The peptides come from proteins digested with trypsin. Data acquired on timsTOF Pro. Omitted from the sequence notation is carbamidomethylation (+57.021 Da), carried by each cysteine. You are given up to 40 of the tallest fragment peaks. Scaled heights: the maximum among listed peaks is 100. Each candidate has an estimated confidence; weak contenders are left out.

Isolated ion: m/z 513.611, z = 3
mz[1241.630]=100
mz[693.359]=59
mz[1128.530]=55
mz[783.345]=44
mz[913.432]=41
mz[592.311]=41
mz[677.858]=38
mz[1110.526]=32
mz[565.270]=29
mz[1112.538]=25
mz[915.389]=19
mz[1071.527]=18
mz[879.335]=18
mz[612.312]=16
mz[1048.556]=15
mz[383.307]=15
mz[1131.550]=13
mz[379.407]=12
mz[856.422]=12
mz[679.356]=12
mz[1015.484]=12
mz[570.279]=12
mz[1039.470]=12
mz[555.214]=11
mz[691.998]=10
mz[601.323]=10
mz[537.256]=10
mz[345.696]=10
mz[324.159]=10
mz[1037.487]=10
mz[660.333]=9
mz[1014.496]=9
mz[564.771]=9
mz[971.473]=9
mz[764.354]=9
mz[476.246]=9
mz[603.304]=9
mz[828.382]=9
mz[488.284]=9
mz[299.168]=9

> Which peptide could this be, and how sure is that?
IALIGGTGYTGEMKK (prob. 0.99)

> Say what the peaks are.
- y5, 592.311
- y6, 693.359
- y7, 856.422
- y8, 913.432
- y9, 1014.496
- y10, 1071.527
- y11, 1128.530
- y11++, 564.771
- y12, 1241.630
- y13++, 677.858
- y11-H2O, 1110.526
- y12-H2O++, 612.312

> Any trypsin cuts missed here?
The sequence shows 1: after K14.

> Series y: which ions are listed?
y5, y6, y7, y8, y9, y10, y11, y12 and y13.

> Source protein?
Phosphoenolpyruvate carboxykinase (ATP) (pckA, A5FK68), residues 187 to 201.

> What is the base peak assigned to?
The peak at m/z 1241.630 is y12: the last 12 residues (IGGTGYTGEMKK), charge 1+.